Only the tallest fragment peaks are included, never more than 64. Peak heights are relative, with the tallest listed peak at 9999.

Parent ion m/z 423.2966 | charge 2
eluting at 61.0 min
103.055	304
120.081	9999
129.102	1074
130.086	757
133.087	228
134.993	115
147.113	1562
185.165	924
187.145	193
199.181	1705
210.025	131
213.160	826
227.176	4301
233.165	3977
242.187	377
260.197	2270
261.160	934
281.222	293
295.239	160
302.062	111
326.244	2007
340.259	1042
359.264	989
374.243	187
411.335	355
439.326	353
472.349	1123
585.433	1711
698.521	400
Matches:
1) IFLLKVL, moderate, 80%
Fragment matches: 359.264 -> y3, 472.349 -> y4, 585.433 -> y5, 261.160 -> b2, 374.243 -> b3, 213.160 -> y2-H2O, 233.165 -> a2, 199.181 -> int LL-CO, 227.176 -> int LL, 242.187 -> int LK, 120.081 -> imm F

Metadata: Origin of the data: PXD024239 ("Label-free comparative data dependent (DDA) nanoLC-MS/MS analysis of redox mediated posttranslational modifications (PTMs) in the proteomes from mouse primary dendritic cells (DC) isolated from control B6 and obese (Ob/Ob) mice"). The origin of the sample is Mus musculus. Enzymatic digestion was performed using trypsin. Analysis was carried out on Q Exactive HF.